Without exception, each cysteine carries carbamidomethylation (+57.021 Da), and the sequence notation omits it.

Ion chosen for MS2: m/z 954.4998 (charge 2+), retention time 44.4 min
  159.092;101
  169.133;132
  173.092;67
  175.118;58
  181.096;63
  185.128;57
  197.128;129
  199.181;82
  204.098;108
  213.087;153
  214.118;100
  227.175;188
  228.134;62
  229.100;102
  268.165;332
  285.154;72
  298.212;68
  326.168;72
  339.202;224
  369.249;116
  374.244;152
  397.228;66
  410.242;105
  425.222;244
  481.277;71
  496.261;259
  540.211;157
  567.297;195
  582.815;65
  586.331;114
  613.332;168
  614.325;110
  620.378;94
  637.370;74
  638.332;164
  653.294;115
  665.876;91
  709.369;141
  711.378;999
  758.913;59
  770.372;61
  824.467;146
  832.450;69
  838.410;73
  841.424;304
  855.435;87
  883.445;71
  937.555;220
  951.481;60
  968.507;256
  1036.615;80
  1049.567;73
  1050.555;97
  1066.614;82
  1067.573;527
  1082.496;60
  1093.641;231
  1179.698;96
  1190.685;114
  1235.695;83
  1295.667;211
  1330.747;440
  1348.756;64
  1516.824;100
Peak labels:
- y2 +AN, 204.098
- y7, 613.332
- y9 +PM, 841.424
- b2 +LA, 185.128
- b3 +L, 298.212
- b4 +A, 369.249
- b10, 968.507
- b11 +V, 1067.573
- b13 +PM, 1295.667
- b10-NH3, 951.481
- b11-H2O, 1049.567
- b11-NH3, 1050.555
- AAA internal, 214.118
- AVP internal, 268.165
- NAV internal, 285.154
- PVAA internal, 339.202
- PVAAA internal, 410.242
- VPMP internal, 425.222
- PVAAAA internal, 481.277
- PMPVA internal, 496.261
- PMPVAA internal, 567.297
Ranking:
#1 LALALGDENAVPMPVAAAAN, 0.90
Intensity explained: 39%
Cleavages seen: 7 of 19
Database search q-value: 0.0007
Peptide ends: one end was not made by the enzyme
Order not shown by the fragments: L1-A2, L5-A10, P12-M13, P14-A18, A19-N20

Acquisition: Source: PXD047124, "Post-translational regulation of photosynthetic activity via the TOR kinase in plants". The origin of the sample is Nicotiana benthamiana. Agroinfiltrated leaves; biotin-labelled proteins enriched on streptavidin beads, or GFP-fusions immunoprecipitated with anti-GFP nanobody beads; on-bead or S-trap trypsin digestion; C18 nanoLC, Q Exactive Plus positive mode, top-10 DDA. Sample details: material: leaf; treatment: AZD-8055 (TOR inhibitor); dose: 10 µM. The protease used was trypsin. Frag. method: HCD.